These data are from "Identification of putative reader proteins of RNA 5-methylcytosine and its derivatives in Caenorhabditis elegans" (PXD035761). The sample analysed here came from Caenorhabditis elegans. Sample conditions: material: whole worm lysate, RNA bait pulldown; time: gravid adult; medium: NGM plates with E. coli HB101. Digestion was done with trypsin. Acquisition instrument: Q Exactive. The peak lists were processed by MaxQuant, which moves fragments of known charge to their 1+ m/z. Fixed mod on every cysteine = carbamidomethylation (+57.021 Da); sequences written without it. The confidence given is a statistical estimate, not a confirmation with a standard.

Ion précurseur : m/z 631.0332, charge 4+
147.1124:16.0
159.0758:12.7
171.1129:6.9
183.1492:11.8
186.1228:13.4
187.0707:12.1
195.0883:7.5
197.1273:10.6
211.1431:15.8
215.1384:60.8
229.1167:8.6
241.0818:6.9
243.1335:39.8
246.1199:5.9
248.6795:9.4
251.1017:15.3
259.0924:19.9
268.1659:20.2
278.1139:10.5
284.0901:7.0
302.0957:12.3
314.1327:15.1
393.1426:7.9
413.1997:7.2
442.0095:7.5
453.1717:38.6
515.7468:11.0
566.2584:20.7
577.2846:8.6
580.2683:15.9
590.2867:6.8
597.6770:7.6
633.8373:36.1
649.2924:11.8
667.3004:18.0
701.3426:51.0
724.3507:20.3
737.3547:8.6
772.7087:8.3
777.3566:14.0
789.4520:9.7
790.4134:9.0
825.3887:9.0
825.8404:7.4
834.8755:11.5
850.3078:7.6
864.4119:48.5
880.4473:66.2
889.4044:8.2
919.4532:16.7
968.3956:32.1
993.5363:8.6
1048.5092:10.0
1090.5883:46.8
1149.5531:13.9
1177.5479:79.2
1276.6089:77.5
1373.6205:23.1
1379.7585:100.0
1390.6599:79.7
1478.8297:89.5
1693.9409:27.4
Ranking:
1. GHEELTGEDYNVEEEGDRAPFK [98%]
Formula: C107H157N29O42
Theoretical neutral mass: 2520.1041 Da
Backbone bonds with an ion: 13 of 21
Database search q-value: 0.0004
Taxon: Caenorhabditis elegans
Measured neutral mass: 2520.104 Da
Labelled peaks:
y1: 147.1124
y7: 790.4134
y8: 919.4532
y9: 1048.5092
y10: 1177.5479
y11: 1276.6089
y12: 1390.6599
y13 2+: 777.3566
y14 2+: 834.8755
b2: 195.0883
b4: 453.1717
b5: 566.2584
b6: 667.3004
b9: 968.3956
y9-H2O 2+: 515.7468
y10-H2O 2+: 580.2683
y12-NH3: 1373.6205
b6-H2O: 649.2924
internal GED: 302.0957
internal DYN: 393.1426